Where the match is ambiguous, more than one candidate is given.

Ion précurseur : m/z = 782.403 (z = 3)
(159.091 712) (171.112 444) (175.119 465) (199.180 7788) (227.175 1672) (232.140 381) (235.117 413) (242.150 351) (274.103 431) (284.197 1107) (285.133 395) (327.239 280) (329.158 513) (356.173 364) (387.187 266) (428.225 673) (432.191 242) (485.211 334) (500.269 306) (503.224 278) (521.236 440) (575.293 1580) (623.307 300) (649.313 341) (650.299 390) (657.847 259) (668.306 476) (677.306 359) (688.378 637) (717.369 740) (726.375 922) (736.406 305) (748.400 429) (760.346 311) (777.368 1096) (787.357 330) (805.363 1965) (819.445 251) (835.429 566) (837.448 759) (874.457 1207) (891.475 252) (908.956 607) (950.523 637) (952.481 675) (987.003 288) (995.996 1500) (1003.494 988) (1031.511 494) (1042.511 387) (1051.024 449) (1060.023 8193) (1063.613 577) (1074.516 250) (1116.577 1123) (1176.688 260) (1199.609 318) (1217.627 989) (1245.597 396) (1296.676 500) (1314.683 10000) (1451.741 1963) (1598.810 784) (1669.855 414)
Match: LIGASSFAFHPTLEWIFVGD(-18.01)R [85%] / another sequence or form [15%]
Modified residues: dehydration on D20
Formula: C113H161N27O28
Backbone bonds with an ion: 18 of 20
Fragment matches:
  175.119 y1
  329.158 y3
  428.225 y4
  575.293 y5
  688.378 y6
  874.457 y7
  1003.494 y8
  1116.577 y9
  1217.627 y10
  1314.683 y11
  657.847 y11++
  1451.741 y12
  726.375 y12++
  1598.810 y13
  1669.855 y14
  835.429 y14++
  908.956 y15++
  952.481 y16++
  995.996 y17++
  1060.023 y19++
  227.175 b2
  284.197 b3
  1296.676 y11-H2O
  717.369 y12-H2O++
  1051.024 y19-H2O++
  199.180 a2
  171.112 internal IG
  235.117 internal HP
  242.150 internal IGA
  285.133 internal FH
  356.173 internal AFH
  159.091 immonium W

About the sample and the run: Biological source: Arabidopsis thaliana. Proteins were subjected to digestion with trypsin.